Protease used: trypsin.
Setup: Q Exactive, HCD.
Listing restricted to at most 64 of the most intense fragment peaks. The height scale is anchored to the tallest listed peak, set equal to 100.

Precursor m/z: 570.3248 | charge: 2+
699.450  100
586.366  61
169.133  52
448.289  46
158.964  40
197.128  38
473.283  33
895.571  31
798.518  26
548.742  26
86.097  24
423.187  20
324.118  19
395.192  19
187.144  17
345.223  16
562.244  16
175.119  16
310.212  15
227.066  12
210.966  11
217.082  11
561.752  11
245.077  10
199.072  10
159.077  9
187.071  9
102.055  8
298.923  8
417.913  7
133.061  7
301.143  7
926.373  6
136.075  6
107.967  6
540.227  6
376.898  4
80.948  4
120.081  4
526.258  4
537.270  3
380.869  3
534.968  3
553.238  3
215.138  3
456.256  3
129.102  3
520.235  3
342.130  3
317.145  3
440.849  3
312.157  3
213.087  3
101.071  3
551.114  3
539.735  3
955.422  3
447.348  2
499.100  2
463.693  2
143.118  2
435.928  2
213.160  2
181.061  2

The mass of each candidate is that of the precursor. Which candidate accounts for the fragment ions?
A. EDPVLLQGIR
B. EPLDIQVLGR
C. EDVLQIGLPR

(A)

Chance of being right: 99%
Fragment ions: y6 (699.450) | y5 (586.366) | int. PV-CO (169.133) | y8++ (448.289) | int. PV (197.128) | y4 (473.283) | y8 (895.571) | y7 (798.518) | imm L/I (86.097) | b4-H2O (423.187) | b3-H2O (324.118) | y3 (345.223) | y1 (175.119) | int. PVL (310.212) | b2-H2O (227.066) | a2 (217.082) | b2 (245.077) | a1 (102.055) | y4-NH3 (456.256) | b3 (342.130) | int. DPV (312.157) | int. DP (213.087) | imm Q (101.071) | int. VL (213.160)